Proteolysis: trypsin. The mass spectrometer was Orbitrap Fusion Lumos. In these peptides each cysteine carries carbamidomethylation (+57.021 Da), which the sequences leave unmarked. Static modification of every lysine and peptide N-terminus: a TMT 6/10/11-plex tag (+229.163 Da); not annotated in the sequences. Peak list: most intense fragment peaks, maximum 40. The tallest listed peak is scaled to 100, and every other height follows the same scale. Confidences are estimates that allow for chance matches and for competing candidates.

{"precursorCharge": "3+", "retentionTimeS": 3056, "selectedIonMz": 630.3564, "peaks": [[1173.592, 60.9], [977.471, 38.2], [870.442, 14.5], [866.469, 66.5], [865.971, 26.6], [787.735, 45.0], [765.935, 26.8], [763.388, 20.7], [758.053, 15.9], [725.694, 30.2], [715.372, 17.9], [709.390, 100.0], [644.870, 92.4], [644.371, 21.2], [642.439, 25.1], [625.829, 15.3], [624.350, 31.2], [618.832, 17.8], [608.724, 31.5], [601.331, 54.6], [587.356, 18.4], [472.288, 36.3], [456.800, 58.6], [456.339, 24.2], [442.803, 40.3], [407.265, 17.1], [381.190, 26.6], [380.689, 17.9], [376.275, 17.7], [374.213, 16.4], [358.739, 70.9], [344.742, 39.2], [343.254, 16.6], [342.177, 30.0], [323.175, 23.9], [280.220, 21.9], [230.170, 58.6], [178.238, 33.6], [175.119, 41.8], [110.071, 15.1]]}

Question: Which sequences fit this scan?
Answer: KEPVFNDELPSR
P(correct): 99%
Alternatives: none in contention

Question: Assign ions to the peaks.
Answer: b(8) 2+ = 709.390, b(7) 2+ = 644.870, b(2) 2+ = 358.739, y(10) = 1173.592, intact tag = 230.170, b(4) 2+ = 456.800, y(5) = 601.331, y(1) = 175.119, y(8) = 977.471, y(4) = 472.288, parent-H2O 3+ = 624.350, y(3)-NH3 = 342.177, b(9) 2+ = 765.935, b(6) 2+ = 587.356, b(3) 2+ = 407.265

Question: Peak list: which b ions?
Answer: b2, b3, b4, b6, b7, b8 and b9.